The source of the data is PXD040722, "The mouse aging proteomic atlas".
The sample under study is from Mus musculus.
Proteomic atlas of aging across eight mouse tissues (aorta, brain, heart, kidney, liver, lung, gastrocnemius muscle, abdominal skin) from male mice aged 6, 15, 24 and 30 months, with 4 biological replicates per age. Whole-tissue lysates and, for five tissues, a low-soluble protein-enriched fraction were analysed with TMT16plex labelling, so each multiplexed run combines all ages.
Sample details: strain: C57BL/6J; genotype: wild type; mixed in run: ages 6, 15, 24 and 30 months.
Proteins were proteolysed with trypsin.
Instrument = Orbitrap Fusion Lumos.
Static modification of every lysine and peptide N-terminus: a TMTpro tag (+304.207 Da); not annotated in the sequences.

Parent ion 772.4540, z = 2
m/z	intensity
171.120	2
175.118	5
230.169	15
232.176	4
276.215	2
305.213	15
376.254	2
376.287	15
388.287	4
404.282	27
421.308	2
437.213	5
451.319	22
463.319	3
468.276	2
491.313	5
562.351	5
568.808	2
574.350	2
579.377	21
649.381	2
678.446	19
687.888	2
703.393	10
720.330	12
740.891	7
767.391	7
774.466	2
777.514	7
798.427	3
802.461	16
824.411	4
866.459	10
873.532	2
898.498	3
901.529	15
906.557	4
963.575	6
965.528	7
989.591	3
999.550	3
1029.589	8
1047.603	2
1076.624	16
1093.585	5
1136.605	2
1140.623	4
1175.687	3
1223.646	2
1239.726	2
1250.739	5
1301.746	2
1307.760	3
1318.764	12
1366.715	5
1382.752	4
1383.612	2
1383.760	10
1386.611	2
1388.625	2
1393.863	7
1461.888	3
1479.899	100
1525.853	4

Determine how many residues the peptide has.
8 residues in total.

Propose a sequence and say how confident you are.
1. VSM[+15.9949]EVVQK, probability 99%

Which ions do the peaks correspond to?
404.282 b1+, 451.319 y1+, 579.377 y2+, 678.446 y3+, 1076.624 y7-CH4SO+, 802.461 b5-CH4SO+, 376.287 a1+, 305.213 whole tag, 901.529 b6-CH4SO+, 703.393 b4-CH4SO+, 866.459 b5+, 1029.589 b7-CH4SO+, 767.391 b4+, 965.528 b6+, 777.514 y4+, 491.313 b2+, 562.351 y2-NH3+, 1093.585 b7+, 906.557 y5+, 1140.623 y7+, 989.591 y6-CH4SO+, 463.319 a2+, 574.350 b3-CH4SO+

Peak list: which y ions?
y1, y2, y3, y4, y5 and y7.